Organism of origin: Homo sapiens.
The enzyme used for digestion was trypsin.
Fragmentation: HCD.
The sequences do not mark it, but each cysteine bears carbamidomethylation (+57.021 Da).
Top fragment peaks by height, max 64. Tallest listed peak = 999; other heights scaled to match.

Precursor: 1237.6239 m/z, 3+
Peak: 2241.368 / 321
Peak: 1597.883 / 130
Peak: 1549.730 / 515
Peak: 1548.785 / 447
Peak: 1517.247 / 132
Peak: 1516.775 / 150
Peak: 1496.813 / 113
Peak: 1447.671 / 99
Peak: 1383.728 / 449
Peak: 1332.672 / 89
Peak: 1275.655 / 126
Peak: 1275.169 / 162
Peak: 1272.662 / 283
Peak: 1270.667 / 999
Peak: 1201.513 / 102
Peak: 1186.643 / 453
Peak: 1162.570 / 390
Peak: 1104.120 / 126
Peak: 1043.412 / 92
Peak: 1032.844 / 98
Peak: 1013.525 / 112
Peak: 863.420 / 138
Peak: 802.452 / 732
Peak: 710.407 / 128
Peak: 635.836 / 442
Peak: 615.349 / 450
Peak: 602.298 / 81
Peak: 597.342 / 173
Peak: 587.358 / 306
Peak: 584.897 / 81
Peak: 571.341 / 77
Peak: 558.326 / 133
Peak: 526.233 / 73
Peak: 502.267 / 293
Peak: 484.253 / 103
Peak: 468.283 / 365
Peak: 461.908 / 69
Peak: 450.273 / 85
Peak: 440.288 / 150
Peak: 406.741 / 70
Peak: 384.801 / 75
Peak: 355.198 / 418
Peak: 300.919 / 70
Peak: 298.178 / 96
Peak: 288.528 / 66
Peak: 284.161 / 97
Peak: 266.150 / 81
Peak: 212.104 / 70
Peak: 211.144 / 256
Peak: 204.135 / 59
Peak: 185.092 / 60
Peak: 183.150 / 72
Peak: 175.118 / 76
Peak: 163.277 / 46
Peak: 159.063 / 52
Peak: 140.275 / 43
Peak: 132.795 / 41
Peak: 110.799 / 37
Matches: {"LPSVAFPTAM[Oxidation]MPQQDGQVAQTILPAYHPFPASVGK": "45%", "LPSVAFPTAMM[Oxidation]PQQDGQVAQTILPAYHPFPASVGK": "40%"}
The doubt is over which residue is modified.
Protein: Neurogenic locus notch homolog protein 2 (NOTCH2, Q04721); Residues: 2348-2382; Species: Homo sapiens
Labelled peaks, taking the likeliest candidate: 204.135 y2; 558.326 y6; 802.452 y8; 1270.667 y12; 635.836 y12++; 1597.883 y15; 1275.169 y24++; 1548.785 y29++; 211.144 b2; 298.178 b3; 468.283 b5; 615.349 b6; 1162.570 b11; 1516.775 y29-CH4SO++; 450.273 b5-H2O; 597.342 b6-H2O; 1013.525 b10-H2O; 183.150 a2; 440.288 a5; 587.358 a6; 185.092 internal-PS; 266.150 internal-PSV-H2O; 284.161 internal-PSV; 355.198 internal-PSVA; 502.267 internal-PSVAF